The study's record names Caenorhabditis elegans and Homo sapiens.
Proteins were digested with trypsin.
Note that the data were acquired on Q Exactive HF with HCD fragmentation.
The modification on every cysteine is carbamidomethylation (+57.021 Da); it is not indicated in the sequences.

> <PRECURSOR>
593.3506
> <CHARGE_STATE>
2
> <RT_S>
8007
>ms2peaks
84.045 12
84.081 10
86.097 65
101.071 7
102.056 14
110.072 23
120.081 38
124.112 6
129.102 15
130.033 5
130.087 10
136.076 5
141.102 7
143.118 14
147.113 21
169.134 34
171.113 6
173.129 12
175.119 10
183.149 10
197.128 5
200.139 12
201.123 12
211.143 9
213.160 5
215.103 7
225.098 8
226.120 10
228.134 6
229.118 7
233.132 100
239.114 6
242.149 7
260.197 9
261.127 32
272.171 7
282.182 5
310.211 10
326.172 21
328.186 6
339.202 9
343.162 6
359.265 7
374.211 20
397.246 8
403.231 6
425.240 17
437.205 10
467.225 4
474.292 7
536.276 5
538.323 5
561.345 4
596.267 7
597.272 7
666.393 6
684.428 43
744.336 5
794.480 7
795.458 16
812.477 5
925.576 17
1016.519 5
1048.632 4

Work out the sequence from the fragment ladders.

Precursor m/z 593.3506, charge 2+, neutral mass 1184.687 Da.

y series, C-terminal residue first, counted from water plus a proton (19.018):
y1 147.113: +128.095 = K
y2 260.197: +113.084 = L/I
y3 359.265: +99.068 = V
y4 474.292: +115.027 = D
y6 684.428: +210.136 = a gap (could be L/I + P, in either order)
y8 925.576: +241.148 = a gap (could be L/I + Q, in either order)
From the last y ion to the intact peptide (MH+): 260.12 = a gap (could be L/I + M(+15.99), or P + Y, in either order)

b ions, from the N-terminus, starting at a proton (1.007):
b2 261.127: +260.120 = a gap (could be L/I + M(+15.99), or P + Y, in either order)
b3 374.211: +113.084 = L/I

Joining the ladders at b 374.211 and y 684.428: 128.06 = Q

The steps fix <gap 260.120>LQ<gap 210.136>DVLK, where a mass stands for residues that they leave open. Each L may be isoleucine.

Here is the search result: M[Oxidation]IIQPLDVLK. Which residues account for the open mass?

260.120: M[Oxidation]I, 260.119 by calculation
210.136: PL, 210.137 by calculation
Peptide mass: 1184.684 Da (calculated).

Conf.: 0.99
Matched peaks:
mz,ion
84.045,Imm-Q-NH3
84.081,Imm-K-NH3
86.097,Imm-L/I
101.071,Imm-Q
129.102,y1-H2O
130.087,y1-NH3
147.113,y1
183.149,int. PL-CO
197.128,b2-CH4SO
201.123,int. LD-CO
211.143,int. PL
213.160,int. VL
215.103,int. DV
226.120,int. QP
229.118,int. LD
233.132,a2
242.149,int. IQ
260.197,y2
261.127,b2
310.211,b3-CH4SO
326.172,int. PLD
328.186,int. LDV
339.202,int. IQP
359.265,y3
374.211,b3
425.240,int. PLDV
474.292,y4
538.323,int. PLDVL
684.428,y6
794.480,y7-H2O
795.458,y7-NH3
925.576,y8